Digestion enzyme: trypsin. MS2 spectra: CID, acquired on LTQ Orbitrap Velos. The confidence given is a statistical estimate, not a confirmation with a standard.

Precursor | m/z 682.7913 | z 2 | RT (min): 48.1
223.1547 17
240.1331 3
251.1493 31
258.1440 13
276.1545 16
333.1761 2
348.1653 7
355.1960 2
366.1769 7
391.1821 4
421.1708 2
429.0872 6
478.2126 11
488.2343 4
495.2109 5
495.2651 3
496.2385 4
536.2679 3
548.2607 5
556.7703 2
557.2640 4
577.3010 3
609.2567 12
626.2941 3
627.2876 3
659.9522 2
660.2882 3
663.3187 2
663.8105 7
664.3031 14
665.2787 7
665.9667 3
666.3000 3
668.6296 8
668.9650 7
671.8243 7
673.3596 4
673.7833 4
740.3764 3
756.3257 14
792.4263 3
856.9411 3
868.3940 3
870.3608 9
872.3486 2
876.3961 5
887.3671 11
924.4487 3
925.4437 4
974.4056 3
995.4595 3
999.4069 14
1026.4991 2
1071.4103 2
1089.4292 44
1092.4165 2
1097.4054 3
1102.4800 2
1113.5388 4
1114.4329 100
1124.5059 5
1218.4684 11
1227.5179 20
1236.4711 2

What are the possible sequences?
HIDENFMSDEK
Confidence: 99%
Also possible: none close

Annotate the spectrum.
y9 at 1114.4329 | b9 at 1089.4292 | b2 at 251.1493 | y10 at 1227.5179 | a2 at 223.1547 | y2 at 276.1545 | y8 at 999.4069 | b6 at 756.3257 | y2-18 at 258.1440 | b5 at 609.2567 | b7 at 887.3671 | y4 at 478.2126 | b10 at 1218.4684 | y7 at 870.3608 | b3-18 at 348.1653 | b3 at 366.1769 | b4 at 495.2109 | precursor-18(2+) at 673.7833 | y3 at 391.1821 | b8 at 974.4056 | y9-17 at 1097.4054 | b9-18 at 1071.4103

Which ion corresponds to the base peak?
At m/z 1114.4329: y9, corresponding to the last 9 residues (DENFMSDEK), charge 1+.

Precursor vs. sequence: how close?
m/z calculated: 682.7930. Resulting error: -2.5 ppm.

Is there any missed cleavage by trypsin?
The peptide contains none.

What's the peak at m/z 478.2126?
What appears at m/z 478.2126 is y4, namely the last 4 residues (SDEK), charge 1+.